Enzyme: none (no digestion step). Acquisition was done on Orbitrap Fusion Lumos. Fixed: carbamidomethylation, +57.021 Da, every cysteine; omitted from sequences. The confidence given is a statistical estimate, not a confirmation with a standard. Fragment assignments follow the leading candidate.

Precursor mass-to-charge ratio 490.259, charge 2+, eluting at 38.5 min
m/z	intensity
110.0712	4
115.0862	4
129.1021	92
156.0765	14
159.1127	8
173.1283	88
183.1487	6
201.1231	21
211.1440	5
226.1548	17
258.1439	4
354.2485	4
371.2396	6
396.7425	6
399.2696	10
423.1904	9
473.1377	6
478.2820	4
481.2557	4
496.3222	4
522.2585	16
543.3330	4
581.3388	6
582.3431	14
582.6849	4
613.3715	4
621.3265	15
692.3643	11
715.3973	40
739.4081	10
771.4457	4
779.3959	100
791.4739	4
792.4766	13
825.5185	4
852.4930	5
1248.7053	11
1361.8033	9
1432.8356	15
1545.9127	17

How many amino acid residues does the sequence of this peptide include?
9 residues in total.

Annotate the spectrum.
[(423.1904, "y3 +M[Oxidation]EK"), (522.2585, "y4 +V"), (621.3265, "y5 +V"), (692.3643, "y6 +A"), (779.3959, "y7 +S"), (201.1231, "b2 +SI"), (129.1021, "y1-H2O"), (258.1439, "y2-H2O"), (715.3973, "y7-CH4SO"), (173.1283, "a2"), (481.2557, "parent-H2O^2+")]

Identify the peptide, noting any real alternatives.
SISAVVM[Oxidation]EK (confidence 0.99)

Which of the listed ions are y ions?
y3, y4, y5, y6 and y7.

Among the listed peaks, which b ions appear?
b2.